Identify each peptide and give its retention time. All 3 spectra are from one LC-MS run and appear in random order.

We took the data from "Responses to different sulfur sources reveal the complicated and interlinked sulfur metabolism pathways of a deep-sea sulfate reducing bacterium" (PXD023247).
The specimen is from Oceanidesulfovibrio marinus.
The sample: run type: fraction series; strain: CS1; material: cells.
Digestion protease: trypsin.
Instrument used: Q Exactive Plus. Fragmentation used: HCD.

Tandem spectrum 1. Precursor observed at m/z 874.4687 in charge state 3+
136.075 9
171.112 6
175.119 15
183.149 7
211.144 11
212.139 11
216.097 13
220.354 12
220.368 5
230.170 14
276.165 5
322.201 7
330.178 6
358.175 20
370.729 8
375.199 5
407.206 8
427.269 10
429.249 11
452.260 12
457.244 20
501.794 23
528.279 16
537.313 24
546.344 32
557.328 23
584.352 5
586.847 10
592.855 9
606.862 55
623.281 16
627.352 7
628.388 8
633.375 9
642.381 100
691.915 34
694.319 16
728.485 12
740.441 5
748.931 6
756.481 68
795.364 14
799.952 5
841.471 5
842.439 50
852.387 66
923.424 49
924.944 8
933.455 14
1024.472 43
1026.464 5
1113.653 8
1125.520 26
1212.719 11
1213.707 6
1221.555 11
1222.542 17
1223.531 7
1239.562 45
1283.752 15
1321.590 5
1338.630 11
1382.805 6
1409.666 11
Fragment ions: 136.075: imm(Y), 171.112: internal VA, 175.119: y1+, 183.149: internal PL-CO, 211.144: internal PL, 216.097: internal NT, 230.170: whole tag, 276.165: y2+, 322.201: b4++, 358.175: internal PPY, 407.206: y3+, 427.269: b6++, 457.244: internal PPYV, 528.279: internal PPYVA, 546.344: b3+, 557.328: b8++, 606.862: b9++, 623.281: y5+, 627.352: internal PPYVAV, 633.375: b10-H2O++, 642.381: b10++, 691.915: b11++, 694.319: y6+, 728.485: a5+, 748.931: b12++, 756.481: b5+, 795.364: y7+, 841.471: b14-NH3++, 852.387: y8+, 923.424: y9+, 924.944: y18-NH3++, 933.455: y18++, 1024.472: y10+, 1113.653: b8+, 1125.520: y11+, 1212.719: b9+, 1221.555: y12-H2O+, 1222.542: y12-NH3+, 1239.562: y12+, 1283.752: b10+, 1338.630: y13+, 1409.666: y14+
Suggested sequence: STK[TMT6plex]PLPPYVAVNTTAGTASEMTR
Estimated confidence: 99%
Recorded at 34.1 min

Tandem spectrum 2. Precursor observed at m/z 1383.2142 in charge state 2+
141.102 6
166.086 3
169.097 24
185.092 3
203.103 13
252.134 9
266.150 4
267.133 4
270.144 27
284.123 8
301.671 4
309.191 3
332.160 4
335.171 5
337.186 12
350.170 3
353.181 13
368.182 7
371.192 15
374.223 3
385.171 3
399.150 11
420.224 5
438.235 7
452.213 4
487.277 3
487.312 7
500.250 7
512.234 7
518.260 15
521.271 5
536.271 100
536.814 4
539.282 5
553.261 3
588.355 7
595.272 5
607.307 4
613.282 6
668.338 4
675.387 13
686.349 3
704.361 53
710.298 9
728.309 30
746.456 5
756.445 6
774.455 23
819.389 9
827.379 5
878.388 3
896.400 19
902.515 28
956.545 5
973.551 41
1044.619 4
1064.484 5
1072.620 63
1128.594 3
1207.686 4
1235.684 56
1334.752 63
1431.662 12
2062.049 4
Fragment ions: 141.102: internal PA-CO, 166.086: y1+, 169.097: internal PA, 185.092: internal TT-H2O, 203.103: internal TT, 252.134: internal PAT-H2O, 266.150: internal PAP, 267.133: y2+, 270.144: internal PAT, 284.123: internal PAD, 337.186: internal PAPA, 350.170: y3-H2O+, 368.182: y3+, 371.192: internal PATT, 374.223: b2+, 385.171: internal TDPA, 399.150: internal PADD, 438.235: internal PAPAT, 487.312: b3+, 512.234: internal PADDL, 518.260: y5-H2O+, 536.271: y5+, 539.282: internal PAPATT, 588.355: b4+, 607.307: y6+, 613.282: internal PADDLT, 675.387: b5+, 686.349: y7-H2O+, 704.361: y7+, 746.456: a6+, 756.445: b6-H2O+, 774.455: b6+, 819.389: y8+, 902.515: b7+, 973.551: b8+, 1044.619: a9+, 1072.620: b9+, 1207.686: a10+, 1235.684: b10+, 1334.752: b11+, 1431.662: y14+, 2062.049: b18+
Suggested sequence: [TMT6plex]-GSITSVQAVYVPADDLTDPAPATTF
Estimated confidence: 99%
Recorded at 54.9 min

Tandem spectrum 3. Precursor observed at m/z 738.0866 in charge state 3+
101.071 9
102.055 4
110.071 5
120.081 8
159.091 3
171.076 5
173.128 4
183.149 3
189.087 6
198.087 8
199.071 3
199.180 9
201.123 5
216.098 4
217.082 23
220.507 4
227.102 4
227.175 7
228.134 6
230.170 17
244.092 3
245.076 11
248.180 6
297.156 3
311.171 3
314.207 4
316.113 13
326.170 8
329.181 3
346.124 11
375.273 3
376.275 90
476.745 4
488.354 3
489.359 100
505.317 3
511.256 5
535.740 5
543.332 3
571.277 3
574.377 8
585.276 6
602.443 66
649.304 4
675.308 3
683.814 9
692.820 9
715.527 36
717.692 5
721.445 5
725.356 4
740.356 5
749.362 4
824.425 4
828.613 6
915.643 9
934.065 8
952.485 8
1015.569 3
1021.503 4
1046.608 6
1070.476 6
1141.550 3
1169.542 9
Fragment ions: 101.071: imm(Q), 102.055: imm(E), 173.128: internal SL-CO, 189.087: a2+, 198.087: internal QS-H2O, 199.071: b2-H2O+, 199.180: internal LL-CO, 201.123: internal SL, 216.098: internal QS, 217.082: b2+, 227.102: internal EP, 227.175: internal LL, 228.134: internal QV, 230.170: whole tag, 244.092: internal DQ, 245.076: internal DE, 311.171: internal QSL-H2O, 314.207: internal SLL, 326.170: internal PLD, 329.181: internal QSL, 346.124: b3+, 376.275: y1+, 489.359: y2+, 535.740: b9++, 585.276: b10++, 602.443: y3+, 649.304: b11++, 683.814: b12-H2O++, 692.820: b12++, 715.527: y4+, 725.356: internal PLDRDQ, 740.356: b13-H2O++, 749.362: b13++, 828.613: y5+, 915.643: y6+, 934.065: y14++, 1070.476: b9+, 1141.550: a10+, 1169.542: b10+
Suggested sequence: TDEPLDRDQVQSLLLLK[TMT6plex]
Estimated confidence: 99%
Recorded at 48.0 min